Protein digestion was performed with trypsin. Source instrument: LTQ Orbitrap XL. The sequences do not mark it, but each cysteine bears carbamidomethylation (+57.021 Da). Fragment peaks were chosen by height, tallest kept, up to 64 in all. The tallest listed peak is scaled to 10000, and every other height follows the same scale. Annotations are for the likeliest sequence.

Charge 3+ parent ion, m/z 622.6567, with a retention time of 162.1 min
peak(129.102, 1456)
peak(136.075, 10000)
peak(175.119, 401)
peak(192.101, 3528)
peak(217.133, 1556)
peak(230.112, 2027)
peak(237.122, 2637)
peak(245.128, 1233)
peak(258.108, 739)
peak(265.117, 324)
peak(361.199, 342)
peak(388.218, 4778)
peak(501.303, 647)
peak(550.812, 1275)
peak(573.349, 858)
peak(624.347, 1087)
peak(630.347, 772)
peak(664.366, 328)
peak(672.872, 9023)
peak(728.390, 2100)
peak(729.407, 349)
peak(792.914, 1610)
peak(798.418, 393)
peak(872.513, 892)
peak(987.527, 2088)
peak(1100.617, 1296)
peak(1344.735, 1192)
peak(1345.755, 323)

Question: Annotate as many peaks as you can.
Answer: 175.12 y1 +R, 361.20 y2 +W, 573.35 y4 +LV, 872.51 y7 +NGK, 987.53 y8 +D, 1100.62 y9 +L, 550.81 y9²⁺, 624.35 y10²⁺ +F, 1344.74 y11 +P, 672.87 y11²⁺, 265.12 b2 +YT, 728.39 y12-H2O²⁺, 792.91 y13-NH3²⁺, 237.12 a2, 217.13 int. PF-CO, 230.11 int. TQ, 245.13 int. PF, 258.11 int. QE, 136.08 Imm-Y

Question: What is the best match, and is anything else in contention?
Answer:
  YTQEPFLDNGKLVWR | confident
Likely interfering peptide: GKIHDIAYLGGHSVFYVELPSGK, 4+, precursor 622.58. Ions: 388.22 y4, 501.30 y5, 630.35 y6, 729.41 y7